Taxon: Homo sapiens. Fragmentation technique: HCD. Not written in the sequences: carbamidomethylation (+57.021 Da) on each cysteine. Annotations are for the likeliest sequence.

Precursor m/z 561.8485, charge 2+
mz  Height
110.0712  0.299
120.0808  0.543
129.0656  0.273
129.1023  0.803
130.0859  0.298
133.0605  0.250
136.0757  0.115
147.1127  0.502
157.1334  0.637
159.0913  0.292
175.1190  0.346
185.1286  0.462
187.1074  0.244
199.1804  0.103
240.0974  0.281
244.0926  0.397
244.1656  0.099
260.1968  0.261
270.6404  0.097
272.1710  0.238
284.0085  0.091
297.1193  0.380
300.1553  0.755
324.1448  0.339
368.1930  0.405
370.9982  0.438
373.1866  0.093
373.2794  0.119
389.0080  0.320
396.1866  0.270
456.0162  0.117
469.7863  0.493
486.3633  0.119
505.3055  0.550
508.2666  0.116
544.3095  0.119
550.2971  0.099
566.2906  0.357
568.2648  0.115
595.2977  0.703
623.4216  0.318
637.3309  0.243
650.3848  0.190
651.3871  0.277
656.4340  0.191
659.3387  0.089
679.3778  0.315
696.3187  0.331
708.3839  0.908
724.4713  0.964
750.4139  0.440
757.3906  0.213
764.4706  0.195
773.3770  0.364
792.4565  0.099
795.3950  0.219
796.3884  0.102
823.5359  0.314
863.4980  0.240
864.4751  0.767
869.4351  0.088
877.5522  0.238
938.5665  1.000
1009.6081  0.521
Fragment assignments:
110.0712: imm. H
129.1023: y1-H2O
130.0859: y1-NH3
147.1127: y1
157.1334: a2
185.1286: b2
260.1968: y2
300.1553: b3
373.2794: y3
469.7863: y8++
486.3633: y4
505.3055: y9++
623.4216: y5
637.3309: b6
724.4713: y6
750.4139: b7
823.5359: y7
863.4980: b8
938.5665: y8
1009.6081: y9
Match: LADVTHLLLK (secure)
Modifications: none
Molecular formula: C52H91N13O14
Calculated mass: 1121.6808 Da
Error: +1.4 ppm
Share of listed intensity explained: 44%
Protein match: Protein zyg-11 homolog B (ZYG11B, Q9C0D3)
Protein positions: 404-413
Residues whose order the peaks leave open: none